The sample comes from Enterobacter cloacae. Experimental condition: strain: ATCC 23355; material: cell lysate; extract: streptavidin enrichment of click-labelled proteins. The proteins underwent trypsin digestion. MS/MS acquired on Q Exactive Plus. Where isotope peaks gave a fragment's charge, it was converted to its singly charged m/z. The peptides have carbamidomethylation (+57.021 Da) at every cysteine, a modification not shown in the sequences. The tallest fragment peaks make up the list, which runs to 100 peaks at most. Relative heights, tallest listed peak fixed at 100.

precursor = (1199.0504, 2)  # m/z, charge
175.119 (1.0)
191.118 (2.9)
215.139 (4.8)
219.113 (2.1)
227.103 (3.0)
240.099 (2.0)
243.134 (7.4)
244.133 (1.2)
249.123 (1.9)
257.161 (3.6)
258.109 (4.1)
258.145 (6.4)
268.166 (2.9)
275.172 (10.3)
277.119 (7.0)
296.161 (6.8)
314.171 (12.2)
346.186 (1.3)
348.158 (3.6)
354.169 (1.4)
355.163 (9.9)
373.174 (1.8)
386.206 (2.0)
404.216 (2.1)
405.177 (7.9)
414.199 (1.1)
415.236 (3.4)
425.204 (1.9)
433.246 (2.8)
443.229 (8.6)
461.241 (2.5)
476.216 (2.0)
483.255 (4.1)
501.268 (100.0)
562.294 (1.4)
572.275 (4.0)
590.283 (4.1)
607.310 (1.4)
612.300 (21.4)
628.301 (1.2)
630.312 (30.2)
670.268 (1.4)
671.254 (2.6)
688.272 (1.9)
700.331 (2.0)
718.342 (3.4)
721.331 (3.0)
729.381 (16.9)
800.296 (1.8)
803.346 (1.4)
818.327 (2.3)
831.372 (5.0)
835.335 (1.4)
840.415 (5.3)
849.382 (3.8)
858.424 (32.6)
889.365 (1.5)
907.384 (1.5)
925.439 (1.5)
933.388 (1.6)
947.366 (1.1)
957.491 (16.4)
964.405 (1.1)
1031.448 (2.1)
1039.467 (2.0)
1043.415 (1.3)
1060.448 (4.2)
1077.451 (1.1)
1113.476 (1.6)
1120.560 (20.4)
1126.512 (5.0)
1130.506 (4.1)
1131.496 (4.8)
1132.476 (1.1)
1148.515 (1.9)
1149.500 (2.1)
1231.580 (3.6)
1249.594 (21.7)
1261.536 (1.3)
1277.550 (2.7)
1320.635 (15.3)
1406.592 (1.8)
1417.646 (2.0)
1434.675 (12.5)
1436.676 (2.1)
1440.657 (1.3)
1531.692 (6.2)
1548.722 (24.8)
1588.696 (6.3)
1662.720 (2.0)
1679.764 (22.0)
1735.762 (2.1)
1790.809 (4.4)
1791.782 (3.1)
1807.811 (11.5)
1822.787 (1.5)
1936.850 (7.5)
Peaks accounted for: y2 +QK (275.172), y3 +E (404.216), y4 +P (501.268), y5 +E (630.312), y6 +V (729.381), y7 +E (858.424), y8 +V (957.491), y9 +Y (1120.560), y10 +E (1249.594), y11 +A (1320.635), y12 +N (1434.675), y13 +N (1548.722), y14 +M (1679.764), y15 +Q (1807.811), y16 +E (1936.850), b2 +EL (243.134), b3 +A (314.171), b4 +F (461.241), b5 +E (590.283), b6 +Q (718.342), b7 +M (849.382), b10 +NNA (1148.515), b11 +E (1277.550), y2-H2O (257.161), y2-NH3 (258.145), y3-H2O (386.206), y4-H2O (483.255), y5-H2O (612.300), y7-H2O (840.415), y10-H2O (1231.580), y12-NH3 (1417.646), y13-NH3 (1531.692), y14-NH3 (1662.720), y15-NH3 (1790.809), b3-H2O (296.161), b4-H2O (443.229), b5-H2O (572.275), b6-H2O (700.331), b7-H2O (831.372), b9-NH3 (1060.448), b10-H2O (1130.506), a2 (215.139), a4 (433.246), int(AF-CO) (191.118), int(AF) (219.113), int(EP) (227.103), int(EQ-H2O) (240.099), int(FE-CO) (249.123), int(EQ) (258.109), int(FE) (277.119), int(AFE) (348.158), int(PEQ) (355.163), int(FEQ) (405.177), int(AFEQ) (476.216)
Plausible peptides:
- ELAFEQMNNAEYVEVEPEQK (prob. 0.99)
Modified residues: none; Molecular formula: C104H157N25O38S; Calculated monoisotopic mass: 2396.0842 Da; Intensity explained: 86%; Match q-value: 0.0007; Protein's organism: Enterobacter cloacae; Measured neutral mass: 2396.086 Da